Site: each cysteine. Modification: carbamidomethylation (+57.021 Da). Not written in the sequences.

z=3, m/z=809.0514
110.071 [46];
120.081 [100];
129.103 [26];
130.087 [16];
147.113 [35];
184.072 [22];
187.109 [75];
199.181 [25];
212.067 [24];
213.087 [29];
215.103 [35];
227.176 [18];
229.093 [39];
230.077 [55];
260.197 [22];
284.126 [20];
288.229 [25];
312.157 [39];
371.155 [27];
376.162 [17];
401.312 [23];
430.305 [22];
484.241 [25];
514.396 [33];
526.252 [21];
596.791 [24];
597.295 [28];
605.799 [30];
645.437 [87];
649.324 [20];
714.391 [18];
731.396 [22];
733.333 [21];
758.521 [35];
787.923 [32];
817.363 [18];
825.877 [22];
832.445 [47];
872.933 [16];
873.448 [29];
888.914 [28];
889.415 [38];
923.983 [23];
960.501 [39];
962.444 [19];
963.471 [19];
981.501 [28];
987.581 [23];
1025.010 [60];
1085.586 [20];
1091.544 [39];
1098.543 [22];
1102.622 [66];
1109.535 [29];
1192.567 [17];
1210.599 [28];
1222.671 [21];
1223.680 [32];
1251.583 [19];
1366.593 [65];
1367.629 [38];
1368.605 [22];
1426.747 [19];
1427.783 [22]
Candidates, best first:
- DVSSLFPDVVN(+0.98)CMQTDNLELK 0.99
Calculated mass: 2424.1189 Da | Precursor mass error: +5.6 ppm | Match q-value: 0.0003 | Protein match: AP-2 complex subunit beta (Ap2b1, Q9DBG3) | Residues: 46-66 | Taxon: Mus musculus | Order taken from the database: D1-V2, S3-L5, P7-V9, D16-E19
Matched peaks: 120.08 (imm. F); 129.10 (y1-H2O); 130.09 (y1-NH3); 147.11 (y1); 187.11 (a2); 215.10 (b2); 260.20 (y2); 284.13 (b3-H2O); 312.16 (internal PDV); 371.16 (b4-H2O); 484.24 (b5-H2O); 526.25 (internal PDVVN(+0.98)); 649.32 (b6); 731.40 (y6); 733.33 (y12 2+); 832.45 (y7); 888.91 (y15 2+); 889.42 (y15 2+ iso1); 960.50 (y8); 962.44 (y16 2+); 1091.54 (y9); 1251.58 (y10); 1366.59 (y11)

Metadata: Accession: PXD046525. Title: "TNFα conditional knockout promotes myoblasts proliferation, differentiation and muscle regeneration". The sample is from Mus musculus. Sample details: material: primary myoblasts; genotype: floxed control (Tnf flox); time: 2 days differentiation; extract: nuclear protein fraction. Proteins were cut into peptides with trypsin. Instrument: Orbitrap Exploris 480 (fragmentation by HCD).